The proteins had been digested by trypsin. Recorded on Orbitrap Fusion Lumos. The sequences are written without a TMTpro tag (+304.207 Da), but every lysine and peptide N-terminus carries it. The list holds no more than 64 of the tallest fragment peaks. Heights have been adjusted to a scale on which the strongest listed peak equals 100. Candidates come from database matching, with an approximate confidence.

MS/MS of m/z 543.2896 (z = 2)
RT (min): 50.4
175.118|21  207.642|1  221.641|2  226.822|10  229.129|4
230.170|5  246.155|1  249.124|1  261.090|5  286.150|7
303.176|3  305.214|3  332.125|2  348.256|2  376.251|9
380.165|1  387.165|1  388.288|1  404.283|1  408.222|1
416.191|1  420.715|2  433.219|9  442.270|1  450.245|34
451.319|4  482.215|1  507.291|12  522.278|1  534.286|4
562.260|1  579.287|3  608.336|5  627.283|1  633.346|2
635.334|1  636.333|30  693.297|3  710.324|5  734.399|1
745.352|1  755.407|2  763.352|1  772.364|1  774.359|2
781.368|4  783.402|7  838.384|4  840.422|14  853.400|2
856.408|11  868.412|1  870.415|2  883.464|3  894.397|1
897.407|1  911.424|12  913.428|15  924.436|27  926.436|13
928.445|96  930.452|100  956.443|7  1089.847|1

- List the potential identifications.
  - AMEFGAR - 99%

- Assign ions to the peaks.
  y1 175.118 | y2 246.155 | y3 303.176 | y4 450.245 | y5 579.287 | y6 710.324 | b1 376.251 | b2 507.291 | b3 636.333 | b4 783.402 | b5 840.422 | y2-NH3 229.129 | y3-NH3 286.150 | y4-NH3 433.219 | y5-NH3 562.260 | y6-NH3 693.297 | a1 348.256 | a3 608.336 | a4 755.407 | precursor-H2O 2+ 534.286 | intact tag 305.214

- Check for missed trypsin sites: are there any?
  None.

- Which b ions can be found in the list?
  b1, b2, b3, b4 and b5.

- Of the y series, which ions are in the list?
  y1, y2, y3, y4, y5 and y6.